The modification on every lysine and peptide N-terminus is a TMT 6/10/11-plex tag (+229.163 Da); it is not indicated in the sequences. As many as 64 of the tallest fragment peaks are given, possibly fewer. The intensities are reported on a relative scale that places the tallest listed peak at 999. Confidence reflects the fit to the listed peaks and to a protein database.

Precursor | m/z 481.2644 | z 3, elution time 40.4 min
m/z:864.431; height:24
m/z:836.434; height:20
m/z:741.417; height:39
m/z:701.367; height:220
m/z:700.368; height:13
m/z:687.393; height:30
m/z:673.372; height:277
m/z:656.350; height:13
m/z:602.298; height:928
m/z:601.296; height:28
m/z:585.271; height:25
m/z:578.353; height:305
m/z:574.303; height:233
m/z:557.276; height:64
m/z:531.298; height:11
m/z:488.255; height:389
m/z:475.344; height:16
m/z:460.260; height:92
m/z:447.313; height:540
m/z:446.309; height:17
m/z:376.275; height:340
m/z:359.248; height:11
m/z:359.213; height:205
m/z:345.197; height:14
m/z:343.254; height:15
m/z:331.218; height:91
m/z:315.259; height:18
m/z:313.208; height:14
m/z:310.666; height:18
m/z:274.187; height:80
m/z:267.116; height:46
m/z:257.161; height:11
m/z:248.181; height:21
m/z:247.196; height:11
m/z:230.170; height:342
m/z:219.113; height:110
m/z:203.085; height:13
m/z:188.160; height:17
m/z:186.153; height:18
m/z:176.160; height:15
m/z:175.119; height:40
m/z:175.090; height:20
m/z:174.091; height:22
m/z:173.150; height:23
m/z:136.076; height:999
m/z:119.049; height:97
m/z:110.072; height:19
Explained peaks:
376.275 → y1
447.313 → y2
578.353 → y3
741.417 → y4
359.213 → b1
488.255 → b2
602.298 → b3
701.367 → b4
864.431 → b5
359.248 → y1-NH3
585.271 → b3-NH3
331.218 → a1
460.260 → a2
574.303 → a3
673.372 → a4
836.434 → a5
175.090 → internal MA-CO
203.085 → internal MA
136.076 → Imm-Y
230.170 → cleaved tag
Best candidate: EENVYMAK
Posterior probability: 99%
Mods: only the fixed ones; Error: +1.7 ppm; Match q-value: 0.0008; Residues the ladder does not order: none

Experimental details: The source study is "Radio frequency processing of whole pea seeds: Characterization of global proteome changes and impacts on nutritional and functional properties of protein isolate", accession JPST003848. Taxon: Lathyrus oleraceus subsp. oleraceus. Experimental condition: material: seed protein isolate. Cleaved with trypsin. The instrument in this experiment was Q Exactive; ions were fragmented by HCD.